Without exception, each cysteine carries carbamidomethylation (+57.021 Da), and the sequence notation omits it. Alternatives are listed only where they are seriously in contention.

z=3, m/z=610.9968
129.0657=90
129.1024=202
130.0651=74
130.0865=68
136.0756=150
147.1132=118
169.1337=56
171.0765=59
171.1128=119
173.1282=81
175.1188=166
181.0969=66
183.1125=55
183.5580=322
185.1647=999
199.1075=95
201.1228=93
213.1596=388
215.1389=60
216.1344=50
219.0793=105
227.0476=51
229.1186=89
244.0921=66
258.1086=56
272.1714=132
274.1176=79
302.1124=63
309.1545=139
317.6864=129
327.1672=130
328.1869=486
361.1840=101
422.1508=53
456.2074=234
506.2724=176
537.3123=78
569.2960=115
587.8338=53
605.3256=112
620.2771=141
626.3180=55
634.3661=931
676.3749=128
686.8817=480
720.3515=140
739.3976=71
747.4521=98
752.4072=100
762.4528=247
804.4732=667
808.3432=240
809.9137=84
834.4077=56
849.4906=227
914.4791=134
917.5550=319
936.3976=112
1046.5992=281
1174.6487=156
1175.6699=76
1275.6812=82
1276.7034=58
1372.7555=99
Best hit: VLDMPTQELGLPAYRK (0.99)
Mods: none
Molecular formula: C82H135N21O24S
Calculated monoisotopic mass: 1829.9710 Da
Precursor mass error: -1.3 ppm
Intensity explained: 67%
Source protein: Serine--tRNA ligase, mitochondrial (SARS2, Q9NP81)
Organism: Homo sapiens
Order not fixed by the main ion series: V1-L2, P5-T6, A13-R15
Fragment ions: {"147.1132": "y1", "537.3123": "y4", "634.3661": "y5", "317.6864": "y5(2+)", "747.4521": "y6", "804.4732": "y7", "917.5550": "y8", "1046.5992": "y9", "1174.6487": "y10", "587.8338": "y10(2+)", "1372.7555": "y12", "686.8817": "y12(2+)", "752.4072": "y13(2+)", "809.9137": "y14(2+)", "213.1596": "b2", "328.1869": "b3", "129.1024": "y1-H2O", "130.0865": "y1-NH3", "185.1647": "a2", "605.3256": "precursor-NH3(3+)", "171.1128": "LG internal", "181.0969": "PT-H2O internal", "199.1075": "PT internal", "201.1228": "LD-CO internal", "229.1186": "LD internal", "258.1086": "QE internal", "309.1545": "PTQ-H2O internal", "327.1672": "PTQ internal", "456.2074": "PTQE internal", "569.2960": "PTQEL internal", "626.3180": "PTQELG internal", "136.0756": "Y immonium"}

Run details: Organism(s): Homo sapiens. The sample: material: high-grade serous ovarian tumour tissue; clinical group: high-grade serous ovarian cancer. The digestion used trypsin. How were the ions fragmented? By HCD.